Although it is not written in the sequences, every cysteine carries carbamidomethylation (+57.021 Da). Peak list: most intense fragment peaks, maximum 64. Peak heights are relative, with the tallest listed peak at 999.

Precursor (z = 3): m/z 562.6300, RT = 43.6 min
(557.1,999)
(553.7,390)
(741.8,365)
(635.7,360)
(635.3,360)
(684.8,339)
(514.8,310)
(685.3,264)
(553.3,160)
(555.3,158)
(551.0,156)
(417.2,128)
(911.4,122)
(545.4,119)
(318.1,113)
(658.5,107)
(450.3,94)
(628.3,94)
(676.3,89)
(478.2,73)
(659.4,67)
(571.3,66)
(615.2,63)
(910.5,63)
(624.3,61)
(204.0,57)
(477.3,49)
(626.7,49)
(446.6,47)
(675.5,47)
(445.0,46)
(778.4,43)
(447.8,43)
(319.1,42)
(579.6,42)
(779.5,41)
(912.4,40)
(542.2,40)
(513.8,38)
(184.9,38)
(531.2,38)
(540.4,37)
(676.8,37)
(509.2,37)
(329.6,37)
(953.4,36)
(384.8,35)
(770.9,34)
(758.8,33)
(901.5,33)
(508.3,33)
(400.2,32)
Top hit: RVPDTSENEIQVNGK (almost certain)
Formula: C69H116N22O27; Calculated monoisotopic mass: 1684.8380 Da; Mass error: +17.9 ppm; Protein match: Electron transfer flavoprotein alpha/beta-subunit (dsmv_3830, S7U393); Neutral mass: 1684.868 Da
Peak annotations:
204.0 y(2)
318.1 y(3)
400.2 y(4)-NH3
417.2 y(4)
450.3 b(8)++ or b(4)-H2O
514.8 b(9)++
545.4 y(5)
571.3 b(10)++
628.3 a(6)
635.7 b(11)++
658.5 y(6)
676.3 b(12)-NH3++ or b(12)-H2O++
684.8 b(12)++
741.8 b(13)++
901.5 y(8)

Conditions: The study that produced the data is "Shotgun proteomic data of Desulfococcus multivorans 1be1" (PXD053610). The sample analysed here came from Desulfococcus multivorans DSM 2059. Experimental condition: strain: 1be1 (DSM 2059); material: cells; extract: whole-cell lysate, tryptic digest (soluble proteins, shotgun). Digestion: trypsin. Tandem mass spectra were obtained on Bruker Daltonics amaZon series. Fragments were measured at unit resolution, so match them within 0.5 m/z.